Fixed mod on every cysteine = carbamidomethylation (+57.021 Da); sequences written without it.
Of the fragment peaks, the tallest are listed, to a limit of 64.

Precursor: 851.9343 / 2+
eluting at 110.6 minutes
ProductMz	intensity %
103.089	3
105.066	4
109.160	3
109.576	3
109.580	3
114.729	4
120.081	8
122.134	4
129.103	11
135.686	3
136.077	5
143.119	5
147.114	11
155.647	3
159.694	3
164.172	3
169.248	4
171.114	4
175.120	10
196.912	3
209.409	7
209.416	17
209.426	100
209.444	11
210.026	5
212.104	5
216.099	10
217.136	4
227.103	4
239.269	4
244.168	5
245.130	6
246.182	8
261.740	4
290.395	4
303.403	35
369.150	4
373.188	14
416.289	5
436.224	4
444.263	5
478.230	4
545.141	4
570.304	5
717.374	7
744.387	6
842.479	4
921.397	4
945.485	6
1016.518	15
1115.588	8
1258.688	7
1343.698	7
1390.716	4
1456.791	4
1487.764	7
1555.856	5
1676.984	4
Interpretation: SQPFQVAEVFTGHAGK
Match confidence: confident
PTMs: none
Precursor error: +3.9 ppm
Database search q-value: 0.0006
Measured neutral mass: 1701.854 Da
Peptide ends: one end was not made by the enzyme
Assignments: 147.114 -> y1 | 570.304 -> y6 | 717.374 -> y7 | 945.485 -> y9 | 1016.518 -> y10 | 1115.588 -> y11 | 1390.716 -> y13 | 1487.764 -> y14 | 744.387 -> y14(2+) | 216.099 -> b2 | 129.103 -> y1-H2O | 120.081 -> F immonium

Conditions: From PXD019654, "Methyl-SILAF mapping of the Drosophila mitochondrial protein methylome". Sampled organism(s): Drosophila melanogaster. For digestion, trypsin was used. Fragmentation mode: HCD.